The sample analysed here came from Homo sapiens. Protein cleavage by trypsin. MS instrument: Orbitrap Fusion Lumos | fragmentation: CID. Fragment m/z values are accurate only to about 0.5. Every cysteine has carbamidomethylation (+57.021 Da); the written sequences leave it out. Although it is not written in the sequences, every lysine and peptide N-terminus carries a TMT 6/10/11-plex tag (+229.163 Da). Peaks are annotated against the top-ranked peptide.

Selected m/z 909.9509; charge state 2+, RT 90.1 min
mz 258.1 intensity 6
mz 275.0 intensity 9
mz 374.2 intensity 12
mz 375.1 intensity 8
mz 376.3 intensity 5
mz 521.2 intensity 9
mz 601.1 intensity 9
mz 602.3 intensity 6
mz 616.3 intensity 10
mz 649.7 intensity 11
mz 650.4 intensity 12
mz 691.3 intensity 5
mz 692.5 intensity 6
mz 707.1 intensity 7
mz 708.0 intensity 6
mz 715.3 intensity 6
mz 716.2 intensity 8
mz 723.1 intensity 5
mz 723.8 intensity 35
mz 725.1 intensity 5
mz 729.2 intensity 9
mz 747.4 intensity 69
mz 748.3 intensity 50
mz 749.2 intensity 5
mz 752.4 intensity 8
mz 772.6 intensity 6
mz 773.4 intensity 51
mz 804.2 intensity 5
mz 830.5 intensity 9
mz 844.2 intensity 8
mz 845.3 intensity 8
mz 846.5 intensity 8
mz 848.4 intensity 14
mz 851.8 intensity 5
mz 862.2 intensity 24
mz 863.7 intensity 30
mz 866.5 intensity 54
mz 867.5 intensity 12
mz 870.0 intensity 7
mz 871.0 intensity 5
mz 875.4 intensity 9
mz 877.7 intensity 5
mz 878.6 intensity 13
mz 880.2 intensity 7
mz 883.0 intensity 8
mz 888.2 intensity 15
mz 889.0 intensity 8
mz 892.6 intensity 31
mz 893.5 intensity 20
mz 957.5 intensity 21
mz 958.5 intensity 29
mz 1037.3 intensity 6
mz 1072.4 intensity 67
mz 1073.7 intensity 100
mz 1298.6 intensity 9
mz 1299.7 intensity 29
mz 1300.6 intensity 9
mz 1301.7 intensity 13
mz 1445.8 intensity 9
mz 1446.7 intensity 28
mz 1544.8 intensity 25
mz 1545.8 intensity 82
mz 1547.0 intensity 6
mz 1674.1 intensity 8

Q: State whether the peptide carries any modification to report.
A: No, none to report.

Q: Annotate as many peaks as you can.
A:
y(2) +QQ	275.0
y(3) +V	374.2
y(4) +F	521.2
y(5) +E	650.4
y(6) +P	747.4
b(4)	715.3
b(6) +EL	957.5
b(7) +D	1072.4
b(9) +PE	1298.6
b(10) +F	1445.8
b(11) +V	1544.8
y(2)-NH3	258.1
y(8)-NH3	958.5

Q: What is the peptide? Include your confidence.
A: LQDEELDPEFVQQ - confident

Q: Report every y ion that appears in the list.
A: y2, y3, y4, y5 and y6.

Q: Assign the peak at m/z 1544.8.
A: The m/z 1544.8 peak is b(11), meaning the first 11 residues (LQDEELDPEFV), charge 1+.